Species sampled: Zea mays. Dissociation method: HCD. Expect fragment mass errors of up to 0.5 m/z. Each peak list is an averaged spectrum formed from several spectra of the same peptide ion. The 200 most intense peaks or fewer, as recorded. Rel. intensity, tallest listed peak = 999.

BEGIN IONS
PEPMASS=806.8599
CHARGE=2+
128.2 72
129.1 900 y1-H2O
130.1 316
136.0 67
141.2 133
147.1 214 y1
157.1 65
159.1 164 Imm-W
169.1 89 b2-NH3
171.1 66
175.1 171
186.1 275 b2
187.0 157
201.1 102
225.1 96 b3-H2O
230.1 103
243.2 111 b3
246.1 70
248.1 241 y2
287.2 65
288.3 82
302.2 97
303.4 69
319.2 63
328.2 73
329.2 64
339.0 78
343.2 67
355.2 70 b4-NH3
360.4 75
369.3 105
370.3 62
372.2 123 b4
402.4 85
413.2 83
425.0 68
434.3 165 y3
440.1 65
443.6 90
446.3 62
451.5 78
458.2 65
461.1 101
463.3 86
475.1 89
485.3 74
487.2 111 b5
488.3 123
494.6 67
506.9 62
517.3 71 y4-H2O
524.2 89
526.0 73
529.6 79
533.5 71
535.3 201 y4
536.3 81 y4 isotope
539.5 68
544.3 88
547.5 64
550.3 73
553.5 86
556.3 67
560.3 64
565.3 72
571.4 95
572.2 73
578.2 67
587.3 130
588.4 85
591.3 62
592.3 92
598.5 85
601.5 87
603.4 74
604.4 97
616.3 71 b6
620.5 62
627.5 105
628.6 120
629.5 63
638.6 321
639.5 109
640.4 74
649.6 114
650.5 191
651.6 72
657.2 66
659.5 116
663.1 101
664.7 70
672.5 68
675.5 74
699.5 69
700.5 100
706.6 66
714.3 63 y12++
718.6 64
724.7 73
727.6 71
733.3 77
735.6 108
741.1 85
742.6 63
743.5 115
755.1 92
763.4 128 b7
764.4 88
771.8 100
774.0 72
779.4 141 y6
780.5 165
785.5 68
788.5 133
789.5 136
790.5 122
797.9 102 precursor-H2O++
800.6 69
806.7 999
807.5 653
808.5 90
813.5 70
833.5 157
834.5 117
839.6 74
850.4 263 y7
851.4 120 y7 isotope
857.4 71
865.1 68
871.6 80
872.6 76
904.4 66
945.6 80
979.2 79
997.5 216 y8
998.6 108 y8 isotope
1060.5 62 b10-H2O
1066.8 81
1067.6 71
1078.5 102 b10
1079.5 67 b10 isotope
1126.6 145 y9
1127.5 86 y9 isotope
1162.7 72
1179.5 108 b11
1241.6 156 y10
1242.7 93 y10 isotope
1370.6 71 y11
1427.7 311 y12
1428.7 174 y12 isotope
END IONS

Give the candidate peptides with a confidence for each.
GKGEDEFAEDTWTK
Match probability: 0.99
Other candidates: nothing close